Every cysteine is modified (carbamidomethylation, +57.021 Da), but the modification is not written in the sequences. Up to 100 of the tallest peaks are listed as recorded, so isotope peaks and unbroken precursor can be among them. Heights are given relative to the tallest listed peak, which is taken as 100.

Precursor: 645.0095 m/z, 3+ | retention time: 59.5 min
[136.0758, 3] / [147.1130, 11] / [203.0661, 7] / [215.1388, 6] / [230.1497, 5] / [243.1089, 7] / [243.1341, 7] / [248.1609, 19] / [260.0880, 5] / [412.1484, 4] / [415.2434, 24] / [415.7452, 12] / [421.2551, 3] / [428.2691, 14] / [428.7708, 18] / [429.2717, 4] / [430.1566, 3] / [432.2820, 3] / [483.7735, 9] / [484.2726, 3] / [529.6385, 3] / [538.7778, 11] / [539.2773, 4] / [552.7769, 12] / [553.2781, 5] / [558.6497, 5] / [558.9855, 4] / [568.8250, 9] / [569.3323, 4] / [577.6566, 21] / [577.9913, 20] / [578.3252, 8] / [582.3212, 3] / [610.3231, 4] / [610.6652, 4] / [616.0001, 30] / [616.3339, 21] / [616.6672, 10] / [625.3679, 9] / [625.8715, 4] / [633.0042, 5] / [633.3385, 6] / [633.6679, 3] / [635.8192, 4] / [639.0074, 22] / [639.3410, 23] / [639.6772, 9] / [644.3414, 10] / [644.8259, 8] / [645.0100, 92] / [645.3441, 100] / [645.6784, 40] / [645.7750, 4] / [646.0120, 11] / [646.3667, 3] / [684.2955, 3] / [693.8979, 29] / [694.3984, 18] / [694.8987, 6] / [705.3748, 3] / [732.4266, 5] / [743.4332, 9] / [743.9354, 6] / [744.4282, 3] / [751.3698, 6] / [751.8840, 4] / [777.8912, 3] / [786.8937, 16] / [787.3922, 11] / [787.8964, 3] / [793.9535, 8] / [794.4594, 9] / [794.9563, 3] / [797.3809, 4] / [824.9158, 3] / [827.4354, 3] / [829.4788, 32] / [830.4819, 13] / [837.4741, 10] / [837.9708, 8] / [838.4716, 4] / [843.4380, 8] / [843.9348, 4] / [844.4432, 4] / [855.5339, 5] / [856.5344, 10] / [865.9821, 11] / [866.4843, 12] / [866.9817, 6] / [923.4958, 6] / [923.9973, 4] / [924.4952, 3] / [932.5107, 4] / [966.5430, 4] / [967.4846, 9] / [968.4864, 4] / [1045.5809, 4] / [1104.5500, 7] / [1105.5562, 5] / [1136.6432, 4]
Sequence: SN[Deamidated]GSTVHIGIHPSNVAITK - 0.99
Elemental formula: C83H137N25O28; Monoisotopic mass: 1932.0065 Da; Backbone bonds with an ion: 15 of 18; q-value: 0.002; Stretches of unproven order: G9-I10, S13-V15
Ions assigned:
- y1, 147.1130
- b2, 203.0661
- internal IT, 215.1388
- y2-H2O, 230.1497
- y2, 248.1609
- b3, 260.0880
- y8 2+, 415.2434
- y8 2+ 13C, 415.7452
- internal HIGI, 421.2551
- b5-H2O, 430.1566
- y4, 432.2820
- y9 2+, 483.7735
- y9 2+ 13C, 484.2726
- b11 2+, 552.7769
- b11 2+ 13C, 553.2781
- y16 3+, 558.6497
- y16 3+ 13C, 558.9855
- y11 2+, 568.8250
- y17 3+, 577.6566
- y17 3+ 13C, 577.9913
- y17 3+ 13C2, 578.3252
- internal PSNVAI, 582.3212
- y18 3+, 616.0001
- y18 3+ 13C, 616.3339
- y18 3+ 13C2, 616.6672
- y12 2+, 625.3679
- y12 2+ 13C, 625.8715
- b13-H2O 2+, 635.8192
- precursor-H2O 3+, 639.0074
- precursor-H2O 3+ 13C, 639.3410
- precursor-H2O 3+ 13C2, 639.6772
- precursor 3+, 645.0100
- precursor 3+ 13C, 645.3441
- precursor 3+ 13C2, 645.6784
- precursor 3+ 13C3, 646.0120
- b7, 684.2955
- y13 2+, 693.8979
- y13 2+ 13C, 694.3984
- y13 2+ 13C2, 694.8987
- y7, 732.4266
- y14 2+, 743.4332
- y14 2+ 13C, 743.9354
- b15 2+, 751.3698
- b16-H2O 2+, 777.8912
- b16 2+, 786.8937
- b16 2+ 13C, 787.3922
- b16 2+ 13C2, 787.8964
- y15 2+, 793.9535
- y15 2+ 13C, 794.4594
- y15 2+ 13C2, 794.9563
- b8, 797.3809
- y8, 829.4788
- y8 13C, 830.4819
- y16 2+, 837.4741
- y16 2+ 13C, 837.9708
- y16 2+ 13C2, 838.4716
- b17 2+, 843.4380
- b17 2+ 13C, 843.9348
- b17 2+ 13C2, 844.4432
- y17 2+, 865.9821
- y17 2+ 13C, 866.4843
- y17 2+ 13C2, 866.9817
- y18 2+, 923.4958
- y18 2+ 13C, 923.9973
- y18 2+ 13C2, 924.4952
- y9, 966.5430
- b10, 967.4846
- b10 13C, 968.4864
- b11, 1104.5500
- b11 13C, 1105.5562
- y11, 1136.6432

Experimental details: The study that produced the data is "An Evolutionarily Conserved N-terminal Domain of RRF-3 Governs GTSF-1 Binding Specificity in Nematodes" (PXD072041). Species listed for the study: Caenorhabditis briggsae and Pristionchus pacificus. Recorded for this sample: material: whole animals (gravid adults); genotype: wild type; treatment: IgG control (rabbit IgG); time: adult; extract: immunoprecipitation. Digestion of the proteins employed trypsin. The spectra come from Q Exactive Plus, and fragmentation was by HCD.